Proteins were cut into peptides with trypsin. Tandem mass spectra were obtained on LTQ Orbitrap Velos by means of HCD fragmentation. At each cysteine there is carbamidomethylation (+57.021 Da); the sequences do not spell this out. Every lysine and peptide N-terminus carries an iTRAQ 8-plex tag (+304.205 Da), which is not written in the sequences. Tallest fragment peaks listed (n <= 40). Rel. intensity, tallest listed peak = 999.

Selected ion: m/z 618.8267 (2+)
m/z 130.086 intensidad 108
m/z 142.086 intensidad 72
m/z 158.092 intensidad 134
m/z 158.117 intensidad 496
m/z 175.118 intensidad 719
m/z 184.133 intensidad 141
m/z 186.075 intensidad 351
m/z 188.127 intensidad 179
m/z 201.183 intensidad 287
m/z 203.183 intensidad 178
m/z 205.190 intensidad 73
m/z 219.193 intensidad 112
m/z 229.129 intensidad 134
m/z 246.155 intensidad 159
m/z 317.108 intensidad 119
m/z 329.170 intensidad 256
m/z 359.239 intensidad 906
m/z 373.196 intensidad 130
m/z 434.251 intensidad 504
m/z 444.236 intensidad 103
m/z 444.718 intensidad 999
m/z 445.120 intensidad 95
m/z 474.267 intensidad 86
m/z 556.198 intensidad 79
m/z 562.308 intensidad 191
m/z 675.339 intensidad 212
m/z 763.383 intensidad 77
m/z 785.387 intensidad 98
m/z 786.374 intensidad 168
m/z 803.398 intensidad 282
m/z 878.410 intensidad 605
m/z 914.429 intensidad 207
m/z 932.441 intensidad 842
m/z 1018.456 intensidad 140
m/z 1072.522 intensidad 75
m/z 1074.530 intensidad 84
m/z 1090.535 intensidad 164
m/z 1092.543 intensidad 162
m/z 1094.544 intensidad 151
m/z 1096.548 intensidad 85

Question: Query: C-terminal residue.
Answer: It is arginine (R).

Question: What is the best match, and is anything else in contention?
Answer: {"EQSNDIAR": 0.99}

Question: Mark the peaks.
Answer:
158.09: y1-NH3
175.12: y1
229.13: y2-NH3
246.16: y2
317.11: int. SND
329.17: y6-H2O 2+
359.24: y3
434.25: b1
474.27: y4
562.31: b2
675.34: y6
763.38: b4
785.39: y7-H2O
786.37: y7-NH3
803.40: y7
878.41: b5

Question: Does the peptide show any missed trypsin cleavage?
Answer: Missed sites: 0.

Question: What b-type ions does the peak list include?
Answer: b1, b2, b4 and b5.

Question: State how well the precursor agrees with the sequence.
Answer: m/z (calc) = 618.8279; error = -2.0 ppm.